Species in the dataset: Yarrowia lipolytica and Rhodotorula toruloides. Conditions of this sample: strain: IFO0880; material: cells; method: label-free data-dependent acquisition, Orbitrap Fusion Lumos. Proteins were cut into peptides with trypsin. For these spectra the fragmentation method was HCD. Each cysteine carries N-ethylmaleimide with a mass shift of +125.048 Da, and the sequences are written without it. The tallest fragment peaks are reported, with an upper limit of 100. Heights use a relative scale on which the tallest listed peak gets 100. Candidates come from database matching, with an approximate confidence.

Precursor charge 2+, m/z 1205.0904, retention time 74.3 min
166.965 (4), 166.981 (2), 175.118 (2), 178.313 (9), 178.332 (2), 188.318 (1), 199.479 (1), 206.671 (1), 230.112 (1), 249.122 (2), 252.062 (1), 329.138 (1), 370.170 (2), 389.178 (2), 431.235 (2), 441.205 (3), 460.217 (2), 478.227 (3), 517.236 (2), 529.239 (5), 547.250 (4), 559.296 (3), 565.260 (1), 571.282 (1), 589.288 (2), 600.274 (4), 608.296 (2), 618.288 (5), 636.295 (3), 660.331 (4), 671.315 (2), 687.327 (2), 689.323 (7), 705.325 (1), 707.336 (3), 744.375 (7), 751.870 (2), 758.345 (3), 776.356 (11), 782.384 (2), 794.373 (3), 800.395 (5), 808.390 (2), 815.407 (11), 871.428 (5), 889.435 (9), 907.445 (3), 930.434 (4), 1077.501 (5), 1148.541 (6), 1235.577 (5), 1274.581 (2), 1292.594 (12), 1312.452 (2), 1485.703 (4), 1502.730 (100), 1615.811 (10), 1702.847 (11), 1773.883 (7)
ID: TFSAASAASLPLGSAFDAGQQQQR
Reliability: near certain
Formula: C103H161N31O36 | Error: -2.4 ppm | Cleavages seen: 17 of 23 | Neutral mass: 2408.166 Da
Assignments:
- y1, 175.118
- y3, 431.235
- y4, 559.296
- y6, 744.375
- y7, 815.407
- y8, 930.434
- y9, 1077.501
- y10, 1148.541
- y11, 1235.577
- y12, 1292.594
- y14, 1502.730
- y14(2+), 751.870
- y15, 1615.811
- y16, 1702.847
- y17, 1773.883
- b2, 249.122
- b5, 478.227
- b6, 565.260
- b7, 636.295
- b8, 707.336
- b9, 794.373
- b10, 907.445
- y12-H2O, 1274.581
- y14-NH3, 1485.703
- b4-H2O, 389.178
- b5-H2O, 460.217
- b6-H2O, 547.250
- b7-H2O, 618.288
- b8-H2O, 689.323
- b9-H2O, 776.356
- b10-H2O, 889.435
- int SAA, 230.112